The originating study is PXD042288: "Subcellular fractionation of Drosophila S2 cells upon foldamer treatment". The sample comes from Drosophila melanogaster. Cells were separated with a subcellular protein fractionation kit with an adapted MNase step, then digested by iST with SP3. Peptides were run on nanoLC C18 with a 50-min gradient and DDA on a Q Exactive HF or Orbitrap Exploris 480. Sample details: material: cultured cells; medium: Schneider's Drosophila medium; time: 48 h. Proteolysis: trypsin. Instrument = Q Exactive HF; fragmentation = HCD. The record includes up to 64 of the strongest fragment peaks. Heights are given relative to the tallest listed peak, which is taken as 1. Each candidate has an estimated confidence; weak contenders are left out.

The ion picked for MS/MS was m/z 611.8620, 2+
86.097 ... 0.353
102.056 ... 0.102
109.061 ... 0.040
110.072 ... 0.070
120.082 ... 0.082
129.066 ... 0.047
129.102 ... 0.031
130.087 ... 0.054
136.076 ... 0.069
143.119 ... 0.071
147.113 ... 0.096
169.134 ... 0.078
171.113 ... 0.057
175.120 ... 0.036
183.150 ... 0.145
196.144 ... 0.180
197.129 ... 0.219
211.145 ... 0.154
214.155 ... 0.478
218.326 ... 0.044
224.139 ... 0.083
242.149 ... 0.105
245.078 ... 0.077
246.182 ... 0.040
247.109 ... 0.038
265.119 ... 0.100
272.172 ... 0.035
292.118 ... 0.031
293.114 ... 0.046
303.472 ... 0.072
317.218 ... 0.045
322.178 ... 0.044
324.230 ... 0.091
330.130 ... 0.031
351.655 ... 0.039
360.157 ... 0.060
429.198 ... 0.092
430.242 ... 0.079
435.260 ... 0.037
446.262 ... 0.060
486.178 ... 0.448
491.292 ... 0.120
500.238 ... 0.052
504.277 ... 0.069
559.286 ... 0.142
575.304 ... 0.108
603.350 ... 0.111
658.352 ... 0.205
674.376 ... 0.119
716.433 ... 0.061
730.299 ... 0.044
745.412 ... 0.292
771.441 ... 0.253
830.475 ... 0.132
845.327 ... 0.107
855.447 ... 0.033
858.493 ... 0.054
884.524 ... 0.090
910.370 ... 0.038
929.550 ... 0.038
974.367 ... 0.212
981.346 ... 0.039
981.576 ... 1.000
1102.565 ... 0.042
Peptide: QIPLLVEASPR
Certainty: confident, 99%
Runners-up: none close
Monoisotopic mass: 1221.7081 Da
Share of listed intensity explained: 49%
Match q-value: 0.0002
Observed mass: 1221.709 Da
Marked peaks:
175.120,y1
272.172,y2
430.242,y4
559.286,y5
658.352,y6
771.441,y7
884.524,y8
981.576,y9
491.292,y9++
242.149,b2
224.139,b2-H2O
322.178,b3-NH3
435.260,b4-NH3
214.155,a2
603.350,precursor-NH3++
183.150,internal-IP-CO
211.145,internal-IP
324.230,internal-IPL
86.097,imm(L/I)
102.056,imm(E)
Another precursor seems to contribute: HSM[+15.9949]NPFDEIAVEEAVK (3+), giving y1 147.113, y2 246.182, y3 317.218, y4 446.262, b4 486.178, y5 575.304, y6 674.376, b6 730.299, y7 745.412, b7 845.327, y8 858.493, b8 974.367, y10 1102.565